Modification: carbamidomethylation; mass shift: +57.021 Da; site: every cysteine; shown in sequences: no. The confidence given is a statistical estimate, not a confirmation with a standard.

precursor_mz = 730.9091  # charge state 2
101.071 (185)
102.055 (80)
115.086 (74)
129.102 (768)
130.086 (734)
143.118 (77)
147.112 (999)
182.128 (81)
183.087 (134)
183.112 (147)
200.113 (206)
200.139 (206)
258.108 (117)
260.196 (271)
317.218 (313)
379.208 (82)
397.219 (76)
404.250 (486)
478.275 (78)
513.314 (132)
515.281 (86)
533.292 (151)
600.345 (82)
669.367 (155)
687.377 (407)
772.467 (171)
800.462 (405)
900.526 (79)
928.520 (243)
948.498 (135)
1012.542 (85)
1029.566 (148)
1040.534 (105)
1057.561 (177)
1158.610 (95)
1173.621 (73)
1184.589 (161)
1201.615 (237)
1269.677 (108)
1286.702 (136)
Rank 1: (+43.01)-RLTVSSLQESGLK [0.99]
Precursor mass error: +2.9 ppm; Matched intensity: 86%; Backbone bonds with an ion: 10 of 12; Protein match: Filamin-A (FLNA, P21333); Organism: Homo sapiens
Annotation:
ion	m/z
imm(Q)	101.071
imm(E)	102.055
y1-H2O	129.102
y1-NH3	130.086
y1	147.112
b1	200.113
internal QE	258.108
y2	260.196
y3	317.218
y7-NH3++	379.208
b3-NH3	397.219
y4	404.250
b4	513.314
y5-H2O	515.281
y5	533.292
b5	600.345
b6-H2O	669.367
b6	687.377
a7	772.467
b7	800.462
a8	900.526
b8	928.520
y9	948.498
a9	1029.566
b9-NH3	1040.534
b9	1057.561
a11	1173.621
b11-NH3	1184.589
b11	1201.615

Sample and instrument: The sample derives from Homo sapiens. Conditions of this sample: clinical group: histologically normal; time: adult; material: platelets; extract: basic reversed-phase peptide fractionation; method: basic reversed-phase fractionation, LTQ Orbitrap Velos; fraction: 09. Cleaved with trypsin. The fragments were produced by HCD.